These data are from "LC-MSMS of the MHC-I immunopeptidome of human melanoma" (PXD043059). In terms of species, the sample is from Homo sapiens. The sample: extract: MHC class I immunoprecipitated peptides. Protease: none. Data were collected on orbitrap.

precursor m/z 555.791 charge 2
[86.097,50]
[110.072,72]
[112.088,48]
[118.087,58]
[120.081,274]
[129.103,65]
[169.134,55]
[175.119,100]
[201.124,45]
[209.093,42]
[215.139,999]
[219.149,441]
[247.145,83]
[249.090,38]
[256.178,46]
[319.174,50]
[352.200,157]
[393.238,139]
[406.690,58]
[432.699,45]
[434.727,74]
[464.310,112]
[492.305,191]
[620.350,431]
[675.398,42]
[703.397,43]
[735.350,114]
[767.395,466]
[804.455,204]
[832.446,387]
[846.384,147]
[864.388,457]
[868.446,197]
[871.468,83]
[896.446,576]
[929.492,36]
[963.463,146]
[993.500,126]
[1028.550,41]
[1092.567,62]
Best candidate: RVHVQM(+15.99)EPV
Confidence in the match: secure, 99%
Also possible: -
Elemental formula: C47H79N15O14S
Intensity explained: 50%
Backbone bonds with an ion: 6 of 8
Protein's organism: Homo sapiens
Stretches of unproven order: R1-V2, Q5-M6
Matched peaks: 118.087 [y1 +V] | 215.139 [y2 +P] | 256.178 [b2 +RV] | 393.238 [b3 +H] | 492.305 [b4 +V] | 767.395 [b6 +QM(+15.99)] | 896.446 [b7 +E] | 993.500 [b8 +P] | 832.446 [b7-CH4SO] | 464.310 [a4] | 868.446 [a7] | 110.072 [H immonium] | 112.088 [R-NH3 immonium]